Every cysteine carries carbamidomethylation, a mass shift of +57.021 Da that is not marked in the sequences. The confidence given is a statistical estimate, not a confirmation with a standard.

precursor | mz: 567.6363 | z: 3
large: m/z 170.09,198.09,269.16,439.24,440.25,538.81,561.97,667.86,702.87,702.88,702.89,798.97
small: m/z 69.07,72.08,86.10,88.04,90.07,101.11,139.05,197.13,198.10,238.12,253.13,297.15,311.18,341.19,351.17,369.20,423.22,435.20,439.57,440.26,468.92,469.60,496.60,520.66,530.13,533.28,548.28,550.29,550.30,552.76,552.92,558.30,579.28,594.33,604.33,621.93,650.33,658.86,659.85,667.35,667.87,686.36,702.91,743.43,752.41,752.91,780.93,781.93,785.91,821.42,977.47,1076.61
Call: (+26)-NGVAQEPVHLDSPAIK (prob. 0.35)
Precursor neutral mass: 1699.887 Da
Fragment annotation:
ion	m/z
y7	743.43
y10	1076.61
y10++	538.81
y12++	667.35
y13++	702.88
y13+++	468.92
y14++	752.41
y15++	780.93
b2	198.09
b3	297.15
b8	821.42
y11-H2O++	594.33
b4-NH3	351.17
a2	170.09
a3	269.16
precursor-NH3+++	561.97
immonium V	72.08
immonium L/I	86.10
immonium D	88.04
immonium K	101.11
y14++ 13C	752.91

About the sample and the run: Sampled organism(s): Homo sapiens. Digestion: trypsin. Peptide fragmentation: CID.